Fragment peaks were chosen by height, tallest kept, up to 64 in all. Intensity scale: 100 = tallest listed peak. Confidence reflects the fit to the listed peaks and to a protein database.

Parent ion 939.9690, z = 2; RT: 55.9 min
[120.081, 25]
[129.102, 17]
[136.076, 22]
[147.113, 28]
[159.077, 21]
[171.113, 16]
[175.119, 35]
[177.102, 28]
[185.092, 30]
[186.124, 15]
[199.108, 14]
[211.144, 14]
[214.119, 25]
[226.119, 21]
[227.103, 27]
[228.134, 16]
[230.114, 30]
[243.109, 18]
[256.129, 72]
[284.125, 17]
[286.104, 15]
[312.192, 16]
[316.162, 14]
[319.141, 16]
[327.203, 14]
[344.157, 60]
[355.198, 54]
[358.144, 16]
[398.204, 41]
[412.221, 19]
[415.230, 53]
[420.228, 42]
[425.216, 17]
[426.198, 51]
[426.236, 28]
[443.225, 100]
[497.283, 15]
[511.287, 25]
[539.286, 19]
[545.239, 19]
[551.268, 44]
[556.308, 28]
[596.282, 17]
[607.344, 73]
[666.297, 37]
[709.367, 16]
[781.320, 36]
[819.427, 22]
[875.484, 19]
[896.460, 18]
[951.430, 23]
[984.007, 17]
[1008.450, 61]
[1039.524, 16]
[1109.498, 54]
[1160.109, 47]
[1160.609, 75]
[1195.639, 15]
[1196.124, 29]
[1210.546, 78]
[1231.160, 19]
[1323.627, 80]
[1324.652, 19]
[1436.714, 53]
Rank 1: TGANVILTTGGIDDMC[Carbamidomethyl]LK 99%
Modified residues: carbamidomethylation on C16 | Calculated monoisotopic mass: 1877.9227 Da | Precursor mass error: +0.4 ppm | Matched intensity: 53% | Cleavages seen: 14 of 17 | Source protein: T-complex protein 1 subunit alpha (TCP1, P17987) | Neutral mass: 1877.923 Da
What each peak is: 147.113 y1 | 420.228 y3 | 551.268 y4 | 666.297 y5 | 781.320 y6 | 951.430 y8 | 1008.450 y9 | 1109.498 y10 | 1210.546 y11 | 1323.627 y12 | 1436.714 y13 | 159.077 b2 | 230.114 b3 | 344.157 b4 | 443.225 b5 | 556.308 b6 | 129.102 y1-H2O | 425.216 b5-H2O | 426.198 b5-NH3 | 539.286 b6-NH3 | 1195.639 b13-H2O | 316.162 a4 | 415.230 a5 | 171.113 int. GI | 186.124 int. NV-CO | 214.119 int. NV | 228.134 int. GGI | 243.109 int. GAN | 327.203 int. NVI

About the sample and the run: The sample was taken from Homo sapiens. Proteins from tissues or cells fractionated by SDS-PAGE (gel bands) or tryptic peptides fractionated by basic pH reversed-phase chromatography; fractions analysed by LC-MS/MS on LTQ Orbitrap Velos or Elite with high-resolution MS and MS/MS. The sample: clinical group: histologically normal; time: adult; material: monocytes; extract: basic reversed-phase peptide fractionation; method: basic reversed-phase fractionation, LTQ Orbitrap Elite; fraction: 14. Fragmentation type: HCD.